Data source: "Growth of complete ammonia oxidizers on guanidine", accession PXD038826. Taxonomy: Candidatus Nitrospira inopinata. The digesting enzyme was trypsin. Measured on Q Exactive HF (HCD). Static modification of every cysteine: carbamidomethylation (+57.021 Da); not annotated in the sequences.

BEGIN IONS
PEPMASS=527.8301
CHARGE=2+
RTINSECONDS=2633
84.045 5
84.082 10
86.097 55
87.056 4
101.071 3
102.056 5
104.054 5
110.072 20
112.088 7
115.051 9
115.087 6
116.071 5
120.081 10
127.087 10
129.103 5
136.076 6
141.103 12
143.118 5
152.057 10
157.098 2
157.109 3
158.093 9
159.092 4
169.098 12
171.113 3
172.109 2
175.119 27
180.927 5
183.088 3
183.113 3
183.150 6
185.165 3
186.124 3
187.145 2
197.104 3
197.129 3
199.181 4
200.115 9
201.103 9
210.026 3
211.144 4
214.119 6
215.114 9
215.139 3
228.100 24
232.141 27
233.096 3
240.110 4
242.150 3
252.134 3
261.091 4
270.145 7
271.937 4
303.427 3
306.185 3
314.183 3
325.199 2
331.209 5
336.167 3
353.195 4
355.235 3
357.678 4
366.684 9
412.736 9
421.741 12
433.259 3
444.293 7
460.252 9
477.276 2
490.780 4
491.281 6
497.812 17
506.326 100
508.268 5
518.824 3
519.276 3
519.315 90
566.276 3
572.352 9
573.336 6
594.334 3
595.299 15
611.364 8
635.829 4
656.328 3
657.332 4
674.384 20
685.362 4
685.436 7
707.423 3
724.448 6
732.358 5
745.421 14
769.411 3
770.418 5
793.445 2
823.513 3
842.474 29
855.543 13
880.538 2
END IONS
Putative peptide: (+43.01)-RGLLQLVGR (confidence 85%); alternatively none of these (confidence 15%)
Modifications: carbamylation on the N-terminus; Elemental formula: C45H83N17O12; Monoisotopic mass: 1053.6407 Da; Intensity explained: 37%; Cleavages seen: 7 of 8; Taxon: Candidatus Nitrospira
Ion assignments: 84.045 (immonium Q-NH3) | 86.097 (immonium L/I) | 101.071 (immonium Q) | 112.088 (immonium R-NH3) | 157.109 (y1-H2O) | 158.093 (y1-NH3) | 175.119 (y1) | 200.115 (b1) | 215.114 (y2-NH3) | 232.141 (y2) | 240.110 (b2-NH3) | 306.185 (b5++) | 314.183 (y3-NH3) | 331.209 (y3) | 353.195 (b3-NH3) | 355.235 (LLQ internal) | 444.293 (y4) | 518.824 (precursor-H2O++) | 519.315 (precursor-NH3++) | 572.352 (y5) | 594.334 (b5-NH3) | 611.364 (b5) | 685.436 (y6) | 707.423 (b6-NH3) | 724.448 (b6) | 823.513 (b7) | 855.543 (y8) | 880.538 (b8)